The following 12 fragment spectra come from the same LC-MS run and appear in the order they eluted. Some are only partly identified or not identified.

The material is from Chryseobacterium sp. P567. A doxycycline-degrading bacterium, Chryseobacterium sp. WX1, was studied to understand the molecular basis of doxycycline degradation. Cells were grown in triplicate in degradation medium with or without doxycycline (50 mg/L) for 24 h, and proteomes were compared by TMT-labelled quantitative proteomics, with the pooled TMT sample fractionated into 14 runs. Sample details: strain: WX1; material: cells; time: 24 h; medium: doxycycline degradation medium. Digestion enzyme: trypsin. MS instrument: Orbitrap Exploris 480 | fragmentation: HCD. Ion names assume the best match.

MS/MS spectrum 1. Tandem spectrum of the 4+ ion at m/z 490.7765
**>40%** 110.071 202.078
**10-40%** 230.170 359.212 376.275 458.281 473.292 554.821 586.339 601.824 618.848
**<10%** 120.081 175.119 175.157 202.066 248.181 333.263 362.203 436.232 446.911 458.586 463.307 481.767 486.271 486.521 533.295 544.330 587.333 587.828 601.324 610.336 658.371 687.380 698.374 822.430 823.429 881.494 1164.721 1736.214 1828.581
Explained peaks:
- 376.275: y1
- 463.307: y2
- 881.494: y6
- 554.821: y8^2+
- 618.848: y9^2+
- 687.380: y10^2+
- 458.586: y10^3+
- 359.212: b1
- 458.281: b2
- 586.339: b3
- 362.203: b4^2+
- 446.911: b9^3+
- 698.374: b10^2+
- 610.336: y9-NH3^2+
- 486.271: p-NH3^4+
- 110.071: Imm-H
- 230.170: whole tag
- 486.521: p-NH3^4+ M+1
Call: (tmt)-EVQHQARPYGTSK(tmt) at M+1
ID confidence: 99%
Lower-ranked matches: none found
Modifications: a TMT 6/10/11-plex tag on the N-terminus and a TMT 6/10/11-plex tag on K13
Calculated mass: 1958.0740 Da
Matched intensity: 52%
Bonds covered: 10 of 12
Stretches of unproven order: A6-R7, P8-Y9

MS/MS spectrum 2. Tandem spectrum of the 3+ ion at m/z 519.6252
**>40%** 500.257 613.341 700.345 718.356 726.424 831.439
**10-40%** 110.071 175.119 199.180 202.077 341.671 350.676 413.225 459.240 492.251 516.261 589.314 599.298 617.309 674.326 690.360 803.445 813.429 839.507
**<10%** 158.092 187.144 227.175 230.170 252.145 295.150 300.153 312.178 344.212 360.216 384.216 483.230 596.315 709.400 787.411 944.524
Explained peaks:
- 175.119: y1
- 312.178: y2
- 413.225: y3
- 500.257: y4
- 613.341: y5
- 726.424: y6
- 839.507: y7
- 344.212: b1
- 459.240: b2
- 516.261: b3
- 617.309: b4
- 718.356: b5
- 831.439: b6
- 944.524: b7
- 158.092: y1-NH3
- 295.150: y2-NH3
- 483.230: y4-NH3
- 596.315: y5-NH3
- 709.400: y6-NH3
- 599.298: b4-H2O
- 700.345: b5-H2O
- 813.429: b6-H2O
- 589.314: a4
- 690.360: a5
- 803.445: a6
- 199.180: int. II-CO
- 227.175: int. II
- 110.071: Imm-H
- 230.170: whole tag
Call: (tmt)-NN(deam)GTTIILSTHR
ID confidence: 95%
Lower-ranked matches: none found
Modifications: a TMT 6/10/11-plex tag on the N-terminus and deamidation on N2
Calculated mass: 1555.8521 Da
Matched intensity: 85%
Bonds covered: 11 of 11
Stretches of unproven order: none

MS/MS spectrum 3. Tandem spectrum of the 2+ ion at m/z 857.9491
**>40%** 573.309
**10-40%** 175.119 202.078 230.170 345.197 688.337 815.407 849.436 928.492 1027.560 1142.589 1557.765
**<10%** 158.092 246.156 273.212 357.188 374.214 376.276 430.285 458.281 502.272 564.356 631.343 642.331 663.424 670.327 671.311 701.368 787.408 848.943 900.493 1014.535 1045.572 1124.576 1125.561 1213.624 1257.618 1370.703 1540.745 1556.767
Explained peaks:
- 175.119: y1
- 246.156: y2
- 374.214: y3
- 502.272: y4
- 688.337: y6
- 787.408: y7
- 900.493: y8
- 1014.535: y9
- 1257.618: y11
- 1370.703: y12
- 345.197: b1
- 458.281: b2
- 573.309: b3
- 701.368: b4
- 815.407: b5
- 928.492: b6
- 1027.560: b7
- 1142.589: b8
- 1213.624: b9
- 158.092: y1-NH3
- 357.188: y3-NH3
- 671.311: y6-NH3
- 1124.576: b8-H2O
- 1125.561: b8-NH3
- 430.285: a2
- 848.943: p-H2O^2+
- 849.436: p-NH3^2+
- 230.170: whole tag
Call: (tmt)-DIDQNLVN(deam)AQQAR
ID confidence: 50%
Lower-ranked matches: none found

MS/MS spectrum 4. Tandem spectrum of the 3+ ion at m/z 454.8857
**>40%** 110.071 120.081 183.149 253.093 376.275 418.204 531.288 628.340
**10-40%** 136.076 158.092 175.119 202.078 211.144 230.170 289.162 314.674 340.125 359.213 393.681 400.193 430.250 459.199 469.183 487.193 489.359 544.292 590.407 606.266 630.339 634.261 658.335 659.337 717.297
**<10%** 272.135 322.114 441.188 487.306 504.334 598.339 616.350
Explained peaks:
- 175.119: y1
- 289.162: y3
- 418.204: y4
- 531.288: y5
- 628.340: y6
- 314.674: y6^2+
- 253.093: b2
- 340.125: b3
- 487.193: b4
- 634.261: b5
- 158.092: y1-NH3
- 272.135: y3-NH3
- 400.193: y4-H2O
- 322.114: b3-H2O
- 469.183: b4-H2O
- 717.297: b6-H2O
- 459.199: a4
- 606.266: a5
- 183.149: int. PI-CO
- 211.144: int. PI
- 110.071: Imm-H
- 120.081: Imm-F
Call: HDSFFTPIEGGR
ID confidence: 99%
Lower-ranked matches: none found
Modifications: none
Calculated mass: 1361.6364 Da
Matched intensity: 63%
Bonds covered: 9 of 11
Stretches of unproven order: H1-D2

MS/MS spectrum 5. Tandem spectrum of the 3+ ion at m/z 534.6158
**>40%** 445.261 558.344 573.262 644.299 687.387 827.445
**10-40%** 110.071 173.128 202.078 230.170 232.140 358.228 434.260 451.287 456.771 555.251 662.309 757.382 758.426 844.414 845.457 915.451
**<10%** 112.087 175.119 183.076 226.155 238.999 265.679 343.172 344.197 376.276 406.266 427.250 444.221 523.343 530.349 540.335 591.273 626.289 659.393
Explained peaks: none made
Call: unassigned

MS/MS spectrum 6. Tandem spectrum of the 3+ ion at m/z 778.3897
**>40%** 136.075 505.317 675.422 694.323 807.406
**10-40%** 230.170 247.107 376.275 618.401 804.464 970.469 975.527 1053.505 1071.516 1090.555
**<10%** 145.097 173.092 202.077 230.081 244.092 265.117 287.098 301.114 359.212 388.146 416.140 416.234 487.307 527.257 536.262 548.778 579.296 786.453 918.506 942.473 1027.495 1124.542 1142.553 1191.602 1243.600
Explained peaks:
- 376.275: y1
- 505.317: y2
- 618.401: y3
- 675.422: y4
- 804.464: y5
- 918.506: y6
- 975.527: y7
- 1090.555: y8
- 1191.602: y9
- 359.212: b1
- 416.234: b2
- 579.296: b3
- 694.323: b4
- 807.406: b5
- 970.469: b6
- 1071.516: b7
- 1142.553: b8
- 1243.600: b9
- 487.307: y2-H2O
- 786.453: y5-H2O
- 1053.505: b7-H2O
- 1124.542: b8-H2O
- 942.473: a6
- 145.097: int. TA-CO
- 173.092: int. TA
- 244.092: int. NE
- 247.107: int. YT-H2O
- 265.117: int. YT
- 287.098: int. N(deam)GN
- 301.114: int. GNE
- 388.146: int. TN(deam)GN
- 416.140: int. N(deam)GNE
- 136.075: Imm-Y
- 230.170: whole tag
Call: (tmt)-EGYDIYTATN(deam)GNEGIEK(tmt)
ID confidence: 99%
Lower-ranked matches: none found
Modifications: a TMT 6/10/11-plex tag on the N-terminus, deamidation on N10 and a TMT 6/10/11-plex tag on K17
Calculated mass: 2332.1476 Da
Matched intensity: 95%
Bonds covered: 16 of 16
Stretches of unproven order: none

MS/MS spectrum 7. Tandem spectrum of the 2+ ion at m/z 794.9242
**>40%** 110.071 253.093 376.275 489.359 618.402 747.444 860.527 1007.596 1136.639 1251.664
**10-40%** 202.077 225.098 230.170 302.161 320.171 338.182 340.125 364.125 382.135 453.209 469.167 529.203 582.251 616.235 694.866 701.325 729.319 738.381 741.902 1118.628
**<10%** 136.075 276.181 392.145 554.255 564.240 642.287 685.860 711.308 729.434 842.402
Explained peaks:
- 376.275: y1
- 489.359: y2
- 618.402: y3
- 747.444: y4
- 860.527: y5
- 1007.596: y6
- 1136.639: y7
- 1251.664: y8
- 694.866: y9^2+
- 738.381: y10^2+
- 338.182: b3
- 453.209: b4
- 582.251: b5
- 729.319: b6
- 842.402: b7
- 729.434: y4-H2O
- 1118.628: y7-H2O
- 685.860: y9-H2O^2+
- 320.171: b3-H2O
- 564.240: b5-H2O
- 711.308: b6-H2O
- 554.255: a5
- 701.325: a6
- 225.098: int. SH
- 253.093: int. HD
- 340.125: int. SHD
- 364.125: int. HDE-H2O
- 382.135: int. HDE
- 392.145: int. DEF
- 469.167: int. SHDE
- 529.203: int. HDEF
- 110.071: Imm-H
- 230.170: whole tag
Call: ISHDEFLEELK(tmt)
ID confidence: 99%
Lower-ranked matches: none found
Modifications: a TMT 6/10/11-plex tag on K11
Calculated mass: 1587.8347 Da
Matched intensity: 93%
Bonds covered: 10 of 10
Stretches of unproven order: none

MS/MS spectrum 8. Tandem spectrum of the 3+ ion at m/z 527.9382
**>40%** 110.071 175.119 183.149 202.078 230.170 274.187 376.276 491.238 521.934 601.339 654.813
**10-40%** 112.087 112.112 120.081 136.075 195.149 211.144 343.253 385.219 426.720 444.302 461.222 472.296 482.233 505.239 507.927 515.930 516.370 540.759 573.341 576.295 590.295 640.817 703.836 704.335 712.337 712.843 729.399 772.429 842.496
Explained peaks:
- 175.119: y1
- 274.187: y2
- 573.341: y5
- 491.238: y9^2+
- 343.253: b1
- 472.296: b2
- 601.339: b3
- 729.399: b5
- 385.219: y3-H2O
- 482.233: y9-H2O^2+
- 444.302: a2
- 521.934: p-H2O^3+
- 112.087: Imm-R-NH3
- 230.170: whole tag
Call: (tmt)-IEEAGLEAVEVR plus a calcium ion in place of two protons (+37.947 Da), site not determined
ID confidence: 90%
Lower-ranked matches: none found

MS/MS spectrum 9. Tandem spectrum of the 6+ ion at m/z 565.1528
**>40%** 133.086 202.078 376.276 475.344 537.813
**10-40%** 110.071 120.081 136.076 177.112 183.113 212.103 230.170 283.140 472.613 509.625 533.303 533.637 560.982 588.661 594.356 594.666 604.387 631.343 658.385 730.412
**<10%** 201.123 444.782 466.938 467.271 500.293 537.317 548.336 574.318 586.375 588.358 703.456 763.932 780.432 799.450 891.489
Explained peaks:
- 376.276: y1
- 475.344: y2
- 604.387: y3
- 703.456: y4
- 444.782: b4^2+
- 537.813: b6^2+
- 594.356: b7^2+
- 658.385: b8^2+
- 763.932: b10^2+
- 799.450: b11^2+
- 586.375: y3-H2O
- 891.489: b13-H2O^2+
- 183.113: int. VT-H2O
- 201.123: int. VT
- 212.103: int. QT(-h2o)
- 283.140: int. T(-h2o)QA
- 230.170: whole tag
Call: (tmt)-K(tmt)VSDADLQT(-h2o)QATTIVTSNPNASVEVK(tmt)
ID confidence: 35%
Lower-ranked matches: none found

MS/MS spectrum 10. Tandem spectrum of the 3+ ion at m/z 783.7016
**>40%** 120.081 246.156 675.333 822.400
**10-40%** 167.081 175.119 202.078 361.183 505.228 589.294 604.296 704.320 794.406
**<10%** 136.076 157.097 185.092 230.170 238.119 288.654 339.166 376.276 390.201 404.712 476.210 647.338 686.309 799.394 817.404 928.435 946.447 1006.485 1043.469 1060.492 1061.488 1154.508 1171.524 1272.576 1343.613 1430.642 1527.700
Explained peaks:
- 175.119: y1
- 246.156: y2
- 361.183: y3
- 476.210: y4
- 589.294: y5
- 704.320: y6
- 817.404: y7
- 946.447: y8
- 1060.492: y9
- 1171.524: y10
- 1272.576: y11
- 1343.613: y12
- 1430.642: y13
- 1527.700: y14
- 390.201: b1
- 505.228: b2
- 604.296: b3
- 675.333: b4
- 822.400: b5
- 1006.485: b7
- 686.309: y6-H2O
- 799.394: y7-H2O
- 928.435: y8-H2O
- 1043.469: y9-NH3
- 647.338: a4
- 794.406: a5
- 157.097: int. PS-CO
- 167.081: int. PS-H2O
- 185.092: int. PS
- 120.081: Imm-F
- 230.170: whole tag
- 1061.488: y9 M+1
Call: (tmt)-C(cam)DVAFPSATQ(-nh3)NELDLDDAR
ID confidence: 45%
Lower-ranked matches: (tmt)-C(cam)DVAFPSATQN(-nh3)ELDLDDAR (confidence 25%)
Localization is not certain.

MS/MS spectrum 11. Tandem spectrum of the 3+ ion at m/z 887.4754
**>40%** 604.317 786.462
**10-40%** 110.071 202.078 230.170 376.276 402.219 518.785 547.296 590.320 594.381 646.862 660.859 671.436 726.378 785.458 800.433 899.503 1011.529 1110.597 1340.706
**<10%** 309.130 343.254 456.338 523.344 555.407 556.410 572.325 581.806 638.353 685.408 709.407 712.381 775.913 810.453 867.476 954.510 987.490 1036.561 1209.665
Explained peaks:
- 376.276: y1
- 523.344: y2
- 594.381: y3
- 709.407: y4
- 810.453: y5
- 867.476: y6
- 954.510: y7
- 1011.529: y8
- 1110.597: y9
- 1209.665: y10
- 1340.706: y11
- 402.219: b2
- 572.325: b4
- 685.408: b5
- 800.433: b6
- 899.503: b7
- 1036.561: b8
- 518.785: b8^2+
- 547.296: b9^2+
- 604.317: b10^2+
- 660.859: b11^2+
- 726.378: b12^2+
- 775.913: b13^2+
- 309.130: int. HGN
- 110.071: Imm-H
- 230.170: whole tag
Call: (tmt)-GN(deam)GLLDVHGNIMVVGSGTDAFK(tmt)
ID confidence: 98%
Lower-ranked matches: none found
Modifications: a TMT 6/10/11-plex tag on the N-terminus, deamidation on N2 and a TMT 6/10/11-plex tag on K22
Calculated mass: 2659.4045 Da
Matched intensity: 67%
Bonds covered: 19 of 21
Stretches of unproven order: G1-N2, G3-L4

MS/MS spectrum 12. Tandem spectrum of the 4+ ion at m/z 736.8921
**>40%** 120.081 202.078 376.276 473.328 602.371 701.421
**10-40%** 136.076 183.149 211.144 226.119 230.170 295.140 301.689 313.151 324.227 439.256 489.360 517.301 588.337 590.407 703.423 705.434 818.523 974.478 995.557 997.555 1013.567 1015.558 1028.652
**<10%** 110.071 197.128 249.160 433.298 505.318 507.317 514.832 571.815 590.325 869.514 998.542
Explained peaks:
- 376.276: y1
- 505.318: y2
- 602.371: y3
- 301.689: y3^2+
- 703.423: y4
- 1015.558: y7
- 517.301: b3
- 588.337: b4
- 701.421: b5
- 869.514: b7
- 1013.567: b9
- 997.555: y7-H2O
- 998.542: y7-NH3
- 995.557: b9-H2O
- 183.149: int. IP-CO
- 211.144: int. IP
- 226.119: int. PAG
- 295.140: int. PTN-H2O
- 313.151: int. PTN
- 120.081: Imm-F
- 230.170: whole tag
Call: (tmt)-GMVAIPAGSFVAGLADQDPTNTPEK(tmt)
ID confidence: 90%
Lower-ranked matches: none found
Modifications: a TMT 6/10/11-plex tag on the N-terminus and a TMT 6/10/11-plex tag on K25
Calculated mass: 2943.5418 Da
Matched intensity: 63%
Bonds covered: 10 of 24
Stretches of unproven order: G1-V3, P6-A7, G8-S9, F10-D18, P19-N21